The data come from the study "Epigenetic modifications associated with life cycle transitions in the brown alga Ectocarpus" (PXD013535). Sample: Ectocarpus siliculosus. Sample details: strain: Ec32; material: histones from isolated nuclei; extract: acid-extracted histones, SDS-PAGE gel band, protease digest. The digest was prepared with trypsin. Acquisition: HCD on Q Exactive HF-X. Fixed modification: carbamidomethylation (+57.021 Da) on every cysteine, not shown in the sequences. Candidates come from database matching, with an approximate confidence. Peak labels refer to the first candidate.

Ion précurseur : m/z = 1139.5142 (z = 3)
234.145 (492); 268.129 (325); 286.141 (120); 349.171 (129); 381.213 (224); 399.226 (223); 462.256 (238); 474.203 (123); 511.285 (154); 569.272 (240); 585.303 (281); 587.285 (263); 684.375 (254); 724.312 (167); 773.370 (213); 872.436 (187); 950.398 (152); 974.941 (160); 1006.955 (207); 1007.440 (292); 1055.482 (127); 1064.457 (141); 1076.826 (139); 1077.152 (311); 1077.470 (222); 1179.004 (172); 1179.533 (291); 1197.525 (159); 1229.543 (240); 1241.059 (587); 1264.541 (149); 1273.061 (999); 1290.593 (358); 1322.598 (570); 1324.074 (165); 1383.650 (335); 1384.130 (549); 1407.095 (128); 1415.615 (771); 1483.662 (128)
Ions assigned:
| m/z | ion |
|---|---|
| 234.145 | y2 |
| 349.171 | y3 |
| 462.256 | y4 |
| 724.312 | y6 |
| 950.398 | y17^2 |
| 1006.955 | y18^2 |
| 1064.457 | y19^2 |
| 1179.004 | y21^2 |
| 1229.543 | y22^2 |
| 1273.061 | y23^2 |
| 1322.598 | y24^2 |
| 1415.615 | y25^2 |
| 1076.826 | y29^3 |
| 474.203 | b5 |
| 587.285 | b6 |
| 773.370 | b7 |
| 872.436 | b8 |
| 1241.059 | y23-64^2 |
| 1264.541 | y23-17^2 |
| 1290.593 | y24-64^2 |
| 1407.095 | y25-17^2 |
| 569.272 | b6-18 |
| 268.129 | int. PTS-18 |
| 286.141 | int. PTS |
| 399.226 | int. PTSL |
| 585.303 | int. PTSLW |
| 684.375 | int. PTSLWV |
| 1077.152 | y29^3 M+1 |
Best match: GMPTSLWVSTTQDLGDDM(ox)TANLRADM(ox)DIDSK
Match confidence: 90%
Next best: none
Mods: oxidation on M18 and oxidation on M26
Molecular formula: C140H226N38O55S3
Monoisotopic mass: 3415.5218 Da
Matched intensity: 74%
Cleavages seen: 14 of 30
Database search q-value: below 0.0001
Stretches of unproven order: G1-M2, P3-S5, T11-Q12, G15-D25, M26-D27, S30-K31